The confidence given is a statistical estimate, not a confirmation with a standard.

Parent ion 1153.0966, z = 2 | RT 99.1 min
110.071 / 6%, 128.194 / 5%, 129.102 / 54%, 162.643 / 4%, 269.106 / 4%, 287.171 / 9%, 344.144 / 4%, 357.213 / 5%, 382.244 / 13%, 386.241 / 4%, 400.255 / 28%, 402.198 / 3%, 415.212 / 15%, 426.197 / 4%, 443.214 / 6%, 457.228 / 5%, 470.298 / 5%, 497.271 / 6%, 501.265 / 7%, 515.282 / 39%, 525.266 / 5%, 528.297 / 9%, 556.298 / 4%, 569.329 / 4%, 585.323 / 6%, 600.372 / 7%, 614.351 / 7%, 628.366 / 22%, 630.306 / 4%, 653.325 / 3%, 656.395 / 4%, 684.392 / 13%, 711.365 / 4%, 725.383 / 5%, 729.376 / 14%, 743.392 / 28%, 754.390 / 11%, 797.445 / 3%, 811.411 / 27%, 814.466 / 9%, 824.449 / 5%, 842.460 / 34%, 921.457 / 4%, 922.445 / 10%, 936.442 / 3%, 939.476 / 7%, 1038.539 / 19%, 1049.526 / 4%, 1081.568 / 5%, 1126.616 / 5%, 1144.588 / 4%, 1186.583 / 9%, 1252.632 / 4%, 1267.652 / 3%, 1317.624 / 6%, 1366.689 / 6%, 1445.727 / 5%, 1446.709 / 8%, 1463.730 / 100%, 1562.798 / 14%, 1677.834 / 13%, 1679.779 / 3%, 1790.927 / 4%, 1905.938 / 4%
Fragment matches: immonium H (110.07); y1-H2O+ (129.10); internal HM (269.11); b3+ (287.17); internal DID (344.14); internal KLD (357.21); b4-H2O+ (382.24); b4+ (400.26); y3+ (415.21); internal DVPN (426.20); internal DIDV (443.21); internal LDID (457.23); internal KLDI (470.30); b5-H2O+ (497.27); b5+ (515.28); internal PNVDV (525.27); y4+ (528.30); a6+ (600.37); b6+ (628.37); internal PNVDVQ (653.33); b7-H2O+ (725.38); b7+ (743.39); y6+ (754.39); y7+ (811.41); a8+ (814.47); b8-H2O+ (824.45); b8+ (842.46); y8-H2O+ (921.46); y8-NH3+ (922.45); y8+ (939.48); y9+ (1038.54); precursor-NH3++ (1144.59); y11+ (1252.63); b12+ (1267.65); y12+ (1366.69); y13-H2O+ (1445.73); y13-NH3+ (1446.71); y13+ (1463.73); y14+ (1562.80); y15+ (1677.83); y17+ (1905.94)
Likeliest peptide: SAKLDIDVPNVDVQGPELHMK
Chance of being right: 99%
Other possibilities: none
Mods: none
Molecular formula: C100H165N27O33S
Calculated mass: 2304.1784 Da
Cleavages seen: 14 of 20

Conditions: The sample analysed here came from Mus musculus. The protein sample was treated with trypsin for digestion. Precursors were fragmented using HCD; instrument: Orbitrap Exploris 480.